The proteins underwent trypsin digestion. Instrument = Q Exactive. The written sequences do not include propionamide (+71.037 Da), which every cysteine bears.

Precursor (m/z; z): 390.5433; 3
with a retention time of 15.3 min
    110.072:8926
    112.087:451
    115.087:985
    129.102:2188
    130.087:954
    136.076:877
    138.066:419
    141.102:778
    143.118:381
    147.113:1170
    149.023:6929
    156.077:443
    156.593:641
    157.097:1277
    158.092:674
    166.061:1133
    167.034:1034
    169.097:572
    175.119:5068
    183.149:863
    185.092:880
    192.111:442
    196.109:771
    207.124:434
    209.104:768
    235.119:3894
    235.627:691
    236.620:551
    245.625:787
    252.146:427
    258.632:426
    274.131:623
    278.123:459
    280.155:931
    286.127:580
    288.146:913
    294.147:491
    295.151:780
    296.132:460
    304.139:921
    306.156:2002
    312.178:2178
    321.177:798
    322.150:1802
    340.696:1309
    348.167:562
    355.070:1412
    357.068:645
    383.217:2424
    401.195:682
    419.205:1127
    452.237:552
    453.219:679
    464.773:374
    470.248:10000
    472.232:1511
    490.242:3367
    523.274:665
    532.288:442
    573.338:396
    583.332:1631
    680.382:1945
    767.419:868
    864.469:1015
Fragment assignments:
- 110.072: immonium H
- 112.087: immonium R-17
- 141.102: a2
- 156.593: y2(2+)
- 157.097: internal PS-28
- 158.092: y1-17
- 169.097: b2
- 175.119: y1
- 185.092: internal PS
- 192.111: y3(2+)
- 207.124: internal PH-28
- 209.104: internal AH
- 235.119: internal PH
- 235.627: y4(2+)
- 236.620: b5-18(2+)
- 245.625: b5(2+)
- 288.146: b3-18
- 295.151: y2-17
- 304.139: internal HPS-18
- 306.156: b3
- 312.178: y2
- 322.150: internal HPS
- 340.696: y6(2+)
- 383.217: y3
- 419.205: internal PHPS
- 452.237: y4-18
- 453.219: y4-17
- 470.248: y4
- 472.232: b5-18
- 490.242: b5
- 583.332: y5
- 680.382: y6
- 767.419: y7
- 864.469: y8
Rank 1: APHPSPLSAHR, probability 0.99
Modified residues: none; Error: -1.8 ppm; Backbone bonds with an ion: 9 of 10; Stretches of unproven order: A1-P2